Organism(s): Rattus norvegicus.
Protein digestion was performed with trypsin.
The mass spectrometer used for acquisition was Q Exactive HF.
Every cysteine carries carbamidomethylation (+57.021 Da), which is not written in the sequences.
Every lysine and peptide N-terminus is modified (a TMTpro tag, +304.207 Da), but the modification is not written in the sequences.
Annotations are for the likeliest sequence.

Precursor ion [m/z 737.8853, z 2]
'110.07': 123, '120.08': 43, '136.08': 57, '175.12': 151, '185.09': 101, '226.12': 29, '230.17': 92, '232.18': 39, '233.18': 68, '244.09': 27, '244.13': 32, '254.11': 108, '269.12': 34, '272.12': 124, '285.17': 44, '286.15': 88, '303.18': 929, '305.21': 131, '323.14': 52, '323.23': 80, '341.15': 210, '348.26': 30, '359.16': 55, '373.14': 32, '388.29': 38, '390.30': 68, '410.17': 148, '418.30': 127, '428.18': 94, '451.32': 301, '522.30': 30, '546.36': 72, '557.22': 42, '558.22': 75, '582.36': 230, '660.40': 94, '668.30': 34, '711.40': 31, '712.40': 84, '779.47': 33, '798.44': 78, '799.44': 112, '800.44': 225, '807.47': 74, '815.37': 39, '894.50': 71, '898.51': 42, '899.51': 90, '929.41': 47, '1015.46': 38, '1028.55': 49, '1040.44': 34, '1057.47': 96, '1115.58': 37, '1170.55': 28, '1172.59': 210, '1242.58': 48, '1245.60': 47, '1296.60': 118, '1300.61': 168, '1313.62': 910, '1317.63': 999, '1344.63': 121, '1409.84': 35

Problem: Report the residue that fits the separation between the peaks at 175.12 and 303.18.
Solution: Gap of 128.06 observed, consistent with residue mass 128.06 for glutamine (Q).

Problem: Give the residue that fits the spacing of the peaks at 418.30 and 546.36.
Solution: Spacing 128.06 -> glutamine (Q), residue mass 128.06.

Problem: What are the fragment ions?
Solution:
* 120.08 = imm. F
* 136.08 = imm. Y
* 175.12 = y1
* 285.17 = y2-18
* 286.15 = y2-17
* 303.18 = y2
* 305.21 = intact tag
* 390.30 = a1
* 418.30 = b1
* 546.36 = b2
* 660.40 = b3
* 668.30 = y5
* 779.47 = a4
* 807.47 = b4
* 815.37 = y6
* 894.50 = b5
* 929.41 = y7
* 1040.44 = y8-17
* 1057.47 = y8
* 1172.59 = b7

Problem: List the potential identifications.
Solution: LQNFSYDQR
Confidence in the match: high

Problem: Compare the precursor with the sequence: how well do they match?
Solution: Expected m/z 737.8841; deviation +1.6 ppm.

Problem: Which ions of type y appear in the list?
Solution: y1, y2, y5, y6, y7 and y8.

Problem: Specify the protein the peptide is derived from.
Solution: RNA-binding protein 12 (Rbm12, A0A9K3Y8G9), residues 521 to 529.

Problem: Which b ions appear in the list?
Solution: b1, b2, b3, b4, b5 and b7.